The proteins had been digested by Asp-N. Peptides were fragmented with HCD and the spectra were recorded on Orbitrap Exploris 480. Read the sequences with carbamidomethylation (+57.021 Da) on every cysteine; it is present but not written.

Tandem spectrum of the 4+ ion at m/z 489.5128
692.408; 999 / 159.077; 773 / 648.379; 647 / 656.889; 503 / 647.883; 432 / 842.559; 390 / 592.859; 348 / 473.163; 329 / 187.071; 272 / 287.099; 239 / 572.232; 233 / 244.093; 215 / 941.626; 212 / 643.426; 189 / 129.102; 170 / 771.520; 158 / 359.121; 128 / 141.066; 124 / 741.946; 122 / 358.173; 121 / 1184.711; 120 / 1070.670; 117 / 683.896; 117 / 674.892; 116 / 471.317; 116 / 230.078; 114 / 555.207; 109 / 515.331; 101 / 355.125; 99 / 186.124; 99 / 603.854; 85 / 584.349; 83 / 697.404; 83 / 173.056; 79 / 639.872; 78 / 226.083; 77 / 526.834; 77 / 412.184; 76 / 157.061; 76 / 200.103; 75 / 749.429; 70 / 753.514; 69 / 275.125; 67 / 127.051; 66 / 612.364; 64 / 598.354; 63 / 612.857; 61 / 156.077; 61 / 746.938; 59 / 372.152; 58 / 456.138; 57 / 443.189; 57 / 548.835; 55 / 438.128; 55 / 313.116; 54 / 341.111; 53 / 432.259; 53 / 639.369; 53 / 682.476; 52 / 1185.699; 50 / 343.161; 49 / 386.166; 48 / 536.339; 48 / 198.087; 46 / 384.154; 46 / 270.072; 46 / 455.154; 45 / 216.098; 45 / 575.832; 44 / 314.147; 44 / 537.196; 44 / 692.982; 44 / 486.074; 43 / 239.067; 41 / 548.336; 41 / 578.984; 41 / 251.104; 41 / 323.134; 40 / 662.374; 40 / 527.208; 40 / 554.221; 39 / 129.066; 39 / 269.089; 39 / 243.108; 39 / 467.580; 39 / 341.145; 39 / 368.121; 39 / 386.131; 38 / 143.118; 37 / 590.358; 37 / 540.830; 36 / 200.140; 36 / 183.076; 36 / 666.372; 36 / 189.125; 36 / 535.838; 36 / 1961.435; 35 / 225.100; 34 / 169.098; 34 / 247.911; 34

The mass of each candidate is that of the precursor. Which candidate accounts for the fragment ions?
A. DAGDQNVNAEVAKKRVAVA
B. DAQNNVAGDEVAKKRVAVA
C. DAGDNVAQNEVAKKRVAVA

C. For the b and y ions, the match counts are 12 for A, 11 for B and 19 for C.

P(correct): 0.99
Fragment assignments:
AG internal: 129.066
a2: 159.077
GD internal: 173.056
b2: 187.071
y2: 189.125
AQ internal: 200.103
AK internal: 200.140
a3: 216.098
b3-H2O: 226.083
DN internal: 230.078
QN internal: 243.108
b3: 244.093
GDN internal: 287.099
AQN internal: 314.147
b4-H2O: 341.111
NEV internal: 343.161
b4: 359.121
QNE internal: 372.152
GDNV internal: 386.166
AQNE internal: 443.189
b5-H2O: 455.154
b5-NH3: 456.138
y9++: 471.317
b5: 473.163
y5: 515.331
y10-H2O++: 526.834
y10++: 535.838
b6-H2O: 554.221
b6-NH3: 555.207
b6: 572.232
y11-NH3++: 584.349
y11++: 592.859
y6: 643.426
y12-H2O++: 647.883
y12-NH3++: 648.379
y12++: 656.889
y13-NH3++: 683.896
y13++: 692.408
y14++: 741.946
y7: 771.520
y8: 842.559
y9: 941.626
y10: 1070.670
y11: 1184.711